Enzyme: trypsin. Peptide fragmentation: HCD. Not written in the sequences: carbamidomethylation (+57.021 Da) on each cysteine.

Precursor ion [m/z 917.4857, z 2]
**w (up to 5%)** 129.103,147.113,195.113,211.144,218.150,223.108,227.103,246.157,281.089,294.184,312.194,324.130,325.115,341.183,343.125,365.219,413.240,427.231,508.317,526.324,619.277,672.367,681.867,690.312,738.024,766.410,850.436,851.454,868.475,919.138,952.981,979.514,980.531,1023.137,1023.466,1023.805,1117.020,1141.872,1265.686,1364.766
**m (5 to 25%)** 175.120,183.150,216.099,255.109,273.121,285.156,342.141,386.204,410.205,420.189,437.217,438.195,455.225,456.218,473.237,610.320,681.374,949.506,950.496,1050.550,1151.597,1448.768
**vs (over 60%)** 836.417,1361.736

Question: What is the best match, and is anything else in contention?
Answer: IGNTSPLTTLPESSAFAK (0.99)

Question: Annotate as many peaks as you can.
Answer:
| m/z | ion |
|---|---|
| 147.113 | y(1) |
| 218.150 | y(2) |
| 365.219 | y(3) |
| 610.320 | y(6) |
| 836.417 | y(8) |
| 949.506 | y(9) |
| 1050.550 | y(10) |
| 1151.597 | y(11) |
| 1361.736 | y(13) |
| 681.374 | y(13)^2+ |
| 1448.768 | y(14) |
| 285.156 | b(3) |
| 386.204 | b(4) |
| 473.237 | b(5) |
| 129.103 | y(1)-H2O |
| 672.367 | y(13)-H2O^2+ |
| 455.225 | b(5)-H2O |
| 766.410 | b(8)-H2O |
| 183.150 | PL-CO internal |
| 211.144 | PL internal |
| 216.099 | NT internal |
| 227.103 | PE internal |
| 255.109 | GNT-H2O internal |
| 273.121 | GNT internal |
| 294.184 | PLT-H2O internal |
| 312.194 | PLT internal |
| 413.240 | PLTT internal |
| 526.324 | PLTTL internal |
| 619.277 | PESSAF internal |

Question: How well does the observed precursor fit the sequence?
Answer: m/z calculated: 917.4833. Resulting error: +2.6 ppm.

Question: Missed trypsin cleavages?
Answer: Count: 0.

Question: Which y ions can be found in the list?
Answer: y1, y2, y3, y6, y8, y9, y10, y11, y13 and y14.